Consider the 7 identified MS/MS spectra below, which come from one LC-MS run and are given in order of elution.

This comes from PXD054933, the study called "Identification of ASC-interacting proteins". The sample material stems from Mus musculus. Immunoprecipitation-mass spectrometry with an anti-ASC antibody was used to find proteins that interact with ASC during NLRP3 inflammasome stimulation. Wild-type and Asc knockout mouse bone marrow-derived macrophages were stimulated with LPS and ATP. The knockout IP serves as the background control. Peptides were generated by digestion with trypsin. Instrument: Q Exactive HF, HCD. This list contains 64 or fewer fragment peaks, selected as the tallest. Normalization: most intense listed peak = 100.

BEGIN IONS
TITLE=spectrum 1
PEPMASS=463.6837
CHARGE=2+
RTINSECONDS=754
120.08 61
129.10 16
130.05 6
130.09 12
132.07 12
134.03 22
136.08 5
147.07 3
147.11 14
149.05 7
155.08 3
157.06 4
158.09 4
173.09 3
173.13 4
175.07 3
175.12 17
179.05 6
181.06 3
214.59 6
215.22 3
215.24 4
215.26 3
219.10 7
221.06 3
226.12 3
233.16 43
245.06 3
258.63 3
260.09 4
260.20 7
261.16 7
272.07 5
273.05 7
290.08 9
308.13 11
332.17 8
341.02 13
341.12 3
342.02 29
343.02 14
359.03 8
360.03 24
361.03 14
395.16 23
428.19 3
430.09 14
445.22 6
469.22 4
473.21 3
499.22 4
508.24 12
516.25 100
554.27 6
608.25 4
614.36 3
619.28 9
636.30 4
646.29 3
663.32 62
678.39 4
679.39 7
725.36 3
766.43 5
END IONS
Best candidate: [+42.0106]-SC[+58.0055]QISC[+58.0055]K, fairly confident
Organism: Homo sapiens; Neutral mass: 925.353 Da
What each peak is: 395.16 [y3], 129.10 [y1-H2O], 147.11 [y1], 508.24 [y4], 130.09 [y1-NH3], 308.13 [y2], 619.28 [y5-NH3], 273.05 [b2-H2O], 130.05 [b1], 636.30 [y5]

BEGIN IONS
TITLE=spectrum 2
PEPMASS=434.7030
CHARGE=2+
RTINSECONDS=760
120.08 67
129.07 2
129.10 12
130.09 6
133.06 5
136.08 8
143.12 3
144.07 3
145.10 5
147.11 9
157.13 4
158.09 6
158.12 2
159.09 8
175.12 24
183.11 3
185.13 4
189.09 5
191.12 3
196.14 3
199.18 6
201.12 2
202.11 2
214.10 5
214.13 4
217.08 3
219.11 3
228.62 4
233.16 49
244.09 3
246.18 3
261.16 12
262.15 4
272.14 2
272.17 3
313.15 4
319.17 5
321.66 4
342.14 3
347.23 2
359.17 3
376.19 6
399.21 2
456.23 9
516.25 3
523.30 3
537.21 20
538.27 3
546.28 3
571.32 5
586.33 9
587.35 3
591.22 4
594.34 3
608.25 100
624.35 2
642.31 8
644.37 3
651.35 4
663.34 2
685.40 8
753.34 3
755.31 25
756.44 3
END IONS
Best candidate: LFAC[+58.0055]SNR, fairly confident
Organism: Mus musculus; Neutral mass: 867.391 Da
What each peak is: 608.25 [y5], 120.08 [F immonium], 233.16 [a2], 755.31 [y6], 175.12 [y1], 537.21 [y4], 261.16 [b2], 158.09 [y1-NH3], 376.19 [y3], 591.22 [y5-NH3], 191.12 [internal FA-CO], 359.17 [y3-NH3], 219.11 [internal FA], 272.14 [y2-NH3]

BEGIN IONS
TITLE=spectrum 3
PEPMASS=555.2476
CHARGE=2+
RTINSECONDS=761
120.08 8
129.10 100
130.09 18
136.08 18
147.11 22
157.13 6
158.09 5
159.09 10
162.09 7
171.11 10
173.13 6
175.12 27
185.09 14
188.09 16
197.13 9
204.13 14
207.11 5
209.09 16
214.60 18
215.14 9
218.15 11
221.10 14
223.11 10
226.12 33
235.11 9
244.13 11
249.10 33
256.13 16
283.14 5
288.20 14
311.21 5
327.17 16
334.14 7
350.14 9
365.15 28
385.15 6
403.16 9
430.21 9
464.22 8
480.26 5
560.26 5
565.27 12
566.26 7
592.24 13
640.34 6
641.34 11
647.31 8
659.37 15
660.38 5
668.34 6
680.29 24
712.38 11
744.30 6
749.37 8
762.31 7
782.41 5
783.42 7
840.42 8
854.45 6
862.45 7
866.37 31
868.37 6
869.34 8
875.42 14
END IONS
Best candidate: DKWDTVC[+58.0055]GK, fairly confident
Organism: Mus musculus; Neutral mass: 1108.481 Da
What each peak is: 129.10 [y1-H2O], 226.12 [b2-H2O], 866.37 [y7], 365.15 [y3], 680.29 [y6], 147.11 [y1], 130.09 [y1-NH3], 204.13 [y2], 565.27 [y5], 244.13 [b2], 159.09 [W immonium], 403.16 [internal WDT], 430.21 [b3], 464.22 [y4], 385.15 [internal WDT-H2O], 283.14 [y5++]

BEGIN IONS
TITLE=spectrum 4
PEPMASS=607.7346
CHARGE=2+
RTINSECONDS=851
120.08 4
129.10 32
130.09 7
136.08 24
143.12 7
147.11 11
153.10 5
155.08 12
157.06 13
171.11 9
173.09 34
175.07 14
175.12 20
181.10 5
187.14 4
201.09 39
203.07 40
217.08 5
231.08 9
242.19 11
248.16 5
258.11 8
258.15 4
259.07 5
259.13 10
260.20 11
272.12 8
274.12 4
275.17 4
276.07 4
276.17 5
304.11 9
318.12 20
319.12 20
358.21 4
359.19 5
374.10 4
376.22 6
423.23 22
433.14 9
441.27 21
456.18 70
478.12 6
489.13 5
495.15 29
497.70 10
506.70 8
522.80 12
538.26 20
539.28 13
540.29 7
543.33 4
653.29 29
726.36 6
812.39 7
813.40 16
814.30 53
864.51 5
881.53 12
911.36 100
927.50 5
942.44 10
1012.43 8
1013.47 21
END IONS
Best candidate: SDTPC[+58.0055]DDFTR, fairly confident
Organism: Mus musculus; Neutral mass: 1213.455 Da
What each peak is: 911.36 [y7], 456.18 [y7++], 814.30 [y6], 203.07 [b2], 653.29 [y5], 423.23 [y3], 175.12 [y1], 538.26 [y4], 175.07 [a2], 497.70 [y8-H2O++], 304.11 [b3], 506.70 [y8++], 276.17 [y2], 489.13 [internal PC[+58.0055]DD], 217.08 [internal DT], 120.08 [F immonium], 374.10 [internal PC[+58.0055]D]

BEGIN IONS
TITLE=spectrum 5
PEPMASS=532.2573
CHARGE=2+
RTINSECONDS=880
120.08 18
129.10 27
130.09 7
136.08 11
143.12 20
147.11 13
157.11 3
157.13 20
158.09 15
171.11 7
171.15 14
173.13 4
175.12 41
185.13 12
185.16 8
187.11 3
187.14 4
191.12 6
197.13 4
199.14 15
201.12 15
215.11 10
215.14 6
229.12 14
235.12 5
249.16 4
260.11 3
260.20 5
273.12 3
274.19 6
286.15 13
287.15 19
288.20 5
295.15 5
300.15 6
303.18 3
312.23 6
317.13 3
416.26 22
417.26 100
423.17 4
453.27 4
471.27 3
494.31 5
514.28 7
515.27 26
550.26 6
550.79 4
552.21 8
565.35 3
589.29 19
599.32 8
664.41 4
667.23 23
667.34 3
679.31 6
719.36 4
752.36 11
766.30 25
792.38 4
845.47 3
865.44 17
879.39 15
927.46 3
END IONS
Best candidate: ALIVDESC[+58.0055]R, fairly confident
Organism: Mus musculus; Neutral mass: 1062.500 Da
What each peak is: 175.12 [y1], 766.30 [y6], 667.23 [y5], 157.13 [a2], 158.09 [y1-NH3], 879.39 [y7], 185.13 [b2], 552.21 [y4], 423.17 [y3], 157.11 [y1-H2O]

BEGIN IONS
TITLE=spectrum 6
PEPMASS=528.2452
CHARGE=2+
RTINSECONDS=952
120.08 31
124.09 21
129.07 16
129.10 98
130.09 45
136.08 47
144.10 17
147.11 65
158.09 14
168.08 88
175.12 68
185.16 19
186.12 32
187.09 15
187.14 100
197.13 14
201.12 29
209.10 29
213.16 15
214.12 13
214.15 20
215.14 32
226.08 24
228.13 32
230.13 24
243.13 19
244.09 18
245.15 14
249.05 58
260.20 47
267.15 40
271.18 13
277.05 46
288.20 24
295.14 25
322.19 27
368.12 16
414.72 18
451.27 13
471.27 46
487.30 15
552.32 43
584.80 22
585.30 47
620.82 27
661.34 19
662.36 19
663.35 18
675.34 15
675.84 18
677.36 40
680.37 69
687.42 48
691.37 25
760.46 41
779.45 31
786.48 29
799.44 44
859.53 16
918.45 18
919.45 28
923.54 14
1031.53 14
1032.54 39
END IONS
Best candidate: DC[+58.0055]VQTYIR, fairly confident
Organism: Mus musculus; Neutral mass: 1054.476 Da
What each peak is: 680.37 [y5], 175.12 [y1], 249.05 [a2], 136.08 [Y immonium], 277.05 [b2], 552.32 [y4], 779.45 [y6], 288.20 [y2], 662.36 [y5-H2O], 663.35 [y5-NH3], 158.09 [y1-NH3], 271.18 [y2-NH3], 451.27 [y3]

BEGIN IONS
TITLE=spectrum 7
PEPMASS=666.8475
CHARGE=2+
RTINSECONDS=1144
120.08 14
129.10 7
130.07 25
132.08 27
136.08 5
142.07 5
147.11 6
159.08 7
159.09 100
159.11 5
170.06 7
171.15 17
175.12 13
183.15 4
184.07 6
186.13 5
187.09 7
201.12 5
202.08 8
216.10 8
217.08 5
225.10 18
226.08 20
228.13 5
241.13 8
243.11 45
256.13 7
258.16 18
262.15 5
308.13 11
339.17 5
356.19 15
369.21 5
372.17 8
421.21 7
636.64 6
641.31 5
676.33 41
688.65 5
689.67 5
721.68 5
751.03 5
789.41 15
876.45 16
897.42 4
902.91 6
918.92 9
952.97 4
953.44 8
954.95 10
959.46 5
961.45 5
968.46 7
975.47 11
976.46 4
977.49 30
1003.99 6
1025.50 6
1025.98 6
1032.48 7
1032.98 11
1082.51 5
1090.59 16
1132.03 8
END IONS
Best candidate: NQLTSLPSAIC[+58.0055]K, fairly confident
Organism: Mus musculus; Neutral mass: 1331.680 Da
What each peak is: 243.11 [b2], 676.33 [y6], 977.49 [y9], 226.08 [b2-NH3], 225.10 [b2-H2O], 876.45 [y8], 1090.59 [y10], 789.41 [y7], 356.19 [b3], 308.13 [y2], 129.10 [y1-H2O], 421.21 [y3], 256.13 [internal PSA], 147.11 [y1], 369.21 [internal LPSA], 339.17 [b3-NH3]